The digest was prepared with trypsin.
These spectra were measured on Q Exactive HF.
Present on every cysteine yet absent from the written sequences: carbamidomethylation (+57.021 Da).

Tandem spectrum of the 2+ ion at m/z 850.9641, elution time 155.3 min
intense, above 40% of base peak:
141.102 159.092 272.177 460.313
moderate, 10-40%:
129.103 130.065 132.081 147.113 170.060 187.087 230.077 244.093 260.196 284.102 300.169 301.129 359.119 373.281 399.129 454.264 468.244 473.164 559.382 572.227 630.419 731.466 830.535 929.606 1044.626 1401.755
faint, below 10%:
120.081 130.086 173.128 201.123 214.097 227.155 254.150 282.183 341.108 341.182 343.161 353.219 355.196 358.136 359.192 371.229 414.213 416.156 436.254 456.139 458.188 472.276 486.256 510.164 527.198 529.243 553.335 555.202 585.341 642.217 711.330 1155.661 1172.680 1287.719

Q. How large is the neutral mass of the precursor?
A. 1699.914 Da, where the mass equals 2 times (m/z − 1.00728).

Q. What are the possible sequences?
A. LWNDQDVVTAVSLLK
Estimated probability: 0.99

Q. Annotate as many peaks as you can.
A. 272.177 (a2) | 159.092 (W immonium) | 460.313 (y4) | 300.169 (b2) | 731.466 (y7) | 830.535 (y8) | 260.196 (y2) | 630.419 (y6) | 473.164 (int(NDQD)) | 147.113 (y1) | 1044.626 (y10) | 559.382 (y5) | 929.606 (y9) | 244.093 (int(DQ)) | 373.281 (y3) | 301.129 (int(WN)) | 230.077 (int(ND)) | 129.103 (y1-H2O) | 359.119 (int(DQD)) | 1401.755 (y13) | 416.156 (int(WND)) | 371.229 (int(VVTA)) | 130.086 (y1-NH3) | 201.123 (int(VT)) | 358.136 (int(NDQ)) | 343.161 (int(QDV)) | 1287.719 (y12) | 458.188 (int(DQDV)) | 359.192 (int(TAVS)) | 414.213 (b3) | 1155.661 (y11-NH3) | 529.243 (b4) | 173.128 (int(VT-CO)) | 1172.680 (y11)

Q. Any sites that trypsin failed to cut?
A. No, none.

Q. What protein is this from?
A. Uroporphyrin-III C-methyltransferase (hemX, B4F1X1, Proteus mirabilis), residues 153 to 167.

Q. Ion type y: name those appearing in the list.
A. y1, y2, y3, y4, y5, y6, y7, y8, y9, y10, y11, y12 and y13.

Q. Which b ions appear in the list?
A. b2, b3 and b4.